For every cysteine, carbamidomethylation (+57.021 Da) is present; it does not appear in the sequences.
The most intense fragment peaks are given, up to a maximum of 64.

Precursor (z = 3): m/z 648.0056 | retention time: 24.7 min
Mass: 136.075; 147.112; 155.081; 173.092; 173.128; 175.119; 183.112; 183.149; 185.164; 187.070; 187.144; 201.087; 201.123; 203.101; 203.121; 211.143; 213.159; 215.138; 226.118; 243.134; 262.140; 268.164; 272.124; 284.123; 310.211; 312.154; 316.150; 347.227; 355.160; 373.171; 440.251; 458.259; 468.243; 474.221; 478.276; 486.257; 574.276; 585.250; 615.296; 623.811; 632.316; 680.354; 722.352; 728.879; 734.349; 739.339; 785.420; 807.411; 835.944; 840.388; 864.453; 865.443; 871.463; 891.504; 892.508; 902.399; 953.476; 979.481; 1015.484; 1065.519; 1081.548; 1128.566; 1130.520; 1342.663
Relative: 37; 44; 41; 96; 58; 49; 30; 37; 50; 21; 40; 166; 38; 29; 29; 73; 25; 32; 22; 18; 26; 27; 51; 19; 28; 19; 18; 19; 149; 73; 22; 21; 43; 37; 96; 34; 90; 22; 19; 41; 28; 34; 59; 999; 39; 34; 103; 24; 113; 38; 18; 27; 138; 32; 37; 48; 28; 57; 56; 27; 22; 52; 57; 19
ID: AEATIPLVPGRDEDFVGR
Match confidence: 99%
Mods: none; Molecular formula: C85H136N24O28; Monoisotopic mass: 1940.9956 Da; Mass error: -0.3 ppm; Explained intensity: 73%; Residues whose order the peaks leave open: A1-E2, G10-D12, E13-D14, F15-G17
Ion assignments: 728.879 (y13++); 201.087 (b2); 355.160 (b4-H2O); 871.463 (y16++); 835.944 (y15++); 785.420 (y14++); 478.276 (y4); 173.092 (a2); 574.276 (y10++); 211.143 (int IP); 373.171 (b4); 722.352 (y6); 1130.520 (y10-NH3); 272.124 (b3); 185.164 (int LV-CO); 175.119 (y1); 468.243 (b5-H2O); 155.081 (int PG); 623.811 (y11++); 187.144 (int TI-CO); 183.149 (int IP-CO); 892.508 (b9); 486.257 (b5); 680.354 (y12++); 215.138 (int TI); 310.211 (int PLV); 213.159 (int LV); 458.259 (a5); 1342.663 (y12-NH3); 615.296 (y11-NH3++)

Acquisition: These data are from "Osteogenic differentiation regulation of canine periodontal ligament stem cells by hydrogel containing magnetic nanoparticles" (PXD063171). The sample originates from Canis lupus lupus. Sample details: material: periodontal ligament stem cells. Proteolytic enzyme: trypsin. Analysis was carried out on Q Exactive.